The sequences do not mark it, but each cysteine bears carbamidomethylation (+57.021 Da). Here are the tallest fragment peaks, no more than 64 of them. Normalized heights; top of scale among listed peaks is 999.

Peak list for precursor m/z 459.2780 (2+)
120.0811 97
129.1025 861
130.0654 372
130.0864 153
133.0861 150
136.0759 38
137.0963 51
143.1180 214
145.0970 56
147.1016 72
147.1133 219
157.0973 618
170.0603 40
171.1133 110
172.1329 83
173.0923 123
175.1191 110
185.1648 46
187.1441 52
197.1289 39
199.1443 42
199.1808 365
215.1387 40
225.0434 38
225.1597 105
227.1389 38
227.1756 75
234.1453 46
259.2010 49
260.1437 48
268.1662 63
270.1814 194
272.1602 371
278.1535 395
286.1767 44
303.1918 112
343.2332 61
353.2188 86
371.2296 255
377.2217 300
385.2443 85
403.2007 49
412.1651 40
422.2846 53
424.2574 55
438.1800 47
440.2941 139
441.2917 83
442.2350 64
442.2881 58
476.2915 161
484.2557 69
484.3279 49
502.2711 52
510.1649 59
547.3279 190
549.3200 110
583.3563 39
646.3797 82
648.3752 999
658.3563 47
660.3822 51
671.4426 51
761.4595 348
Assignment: [Carbamyl]-LITAVVMK
Estimated confidence: 99%
Calculated mass: 916.5416 Da; Intensity explained: 67%; Backbone bonds with an ion: 7 of 7; Protein: Protein transport protein Sec31A (SEC31A, O94979); Residues: 628-635; Neutral mass: 916.541 Da
Assigned peaks:
a1: 129.1025
y1-NH3: 130.0864
internal AV-CO: 143.1180
internal TA-CO: 145.0970
y1: 147.1133
b1: 157.0973
internal AV: 171.1133
internal TA: 173.0923
internal IT-CO: 187.1441
internal IT-H2O: 197.1289
internal VV: 199.1443
internal IT: 215.1387
y2-H2O: 260.1437
internal ITA-H2O: 268.1662
b2: 270.1814
internal TAV: 272.1602
y2: 278.1535
internal ITA: 286.1767
a3: 343.2332
b3-H2O: 353.2188
b3: 371.2296
y3: 377.2217
internal ITAV: 385.2443
b4-H2O: 424.2574
y4: 476.2915
y5: 547.3279
y6: 648.3752
y7: 761.4595

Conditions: The sample was prepared from Homo sapiens. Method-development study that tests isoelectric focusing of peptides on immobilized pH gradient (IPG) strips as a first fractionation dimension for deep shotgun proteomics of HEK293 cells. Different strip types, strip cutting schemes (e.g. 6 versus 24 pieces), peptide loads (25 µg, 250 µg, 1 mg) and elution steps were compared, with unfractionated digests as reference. Sample conditions: run type: fraction series; strain: HEK293; material: cells; dose: 250 µg peptide; fraction: 05. Protease for the digest: trypsin. The experiment used HCD for fragmentation.